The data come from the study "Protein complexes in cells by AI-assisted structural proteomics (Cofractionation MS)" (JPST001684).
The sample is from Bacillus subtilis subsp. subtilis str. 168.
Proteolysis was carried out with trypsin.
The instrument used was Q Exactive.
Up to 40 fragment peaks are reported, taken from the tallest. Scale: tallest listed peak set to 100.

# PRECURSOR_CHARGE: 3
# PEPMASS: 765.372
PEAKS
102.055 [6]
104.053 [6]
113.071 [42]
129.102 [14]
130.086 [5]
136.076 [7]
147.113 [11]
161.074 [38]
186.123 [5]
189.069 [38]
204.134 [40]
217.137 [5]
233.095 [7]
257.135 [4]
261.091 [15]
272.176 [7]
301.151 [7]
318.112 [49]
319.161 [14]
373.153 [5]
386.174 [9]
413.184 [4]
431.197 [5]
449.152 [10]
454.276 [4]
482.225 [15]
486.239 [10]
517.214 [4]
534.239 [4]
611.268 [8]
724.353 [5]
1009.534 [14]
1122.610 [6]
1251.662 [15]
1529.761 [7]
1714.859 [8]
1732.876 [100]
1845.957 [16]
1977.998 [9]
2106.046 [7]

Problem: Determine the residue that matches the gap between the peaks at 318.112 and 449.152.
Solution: A residue mass of 131.040, that of methionine (M), matches the observed gap of 131.040.

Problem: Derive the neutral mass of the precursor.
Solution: Result 2293.094 Da; calc: (m/z − 1.00728) × 3.

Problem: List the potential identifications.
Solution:
  GMEMLPSLRPTEVEIEYDGK (confident)

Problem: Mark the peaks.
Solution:
- immonium E, 102.055
- immonium M, 104.053
- y1-18, 129.102
- y1-17, 130.086
- immonium Y, 136.076
- y1, 147.113
- a2, 161.074
- y2-18, 186.123
- b2, 189.069
- y2, 204.134
- int. ME-28, 233.095
- int. ME, 261.091
- y3-18, 301.151
- b3, 318.112
- y3, 319.161
- b4, 449.152
- int. PSLR, 454.276
- y4, 482.225
- y5, 611.268
- y6, 724.353
- y15-18, 1714.859
- y15, 1732.876
- y16, 1845.957
- y18, 2106.046

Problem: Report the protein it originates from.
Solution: Diacylglycerol kinase (dagK, O31502), residues 166 to 185.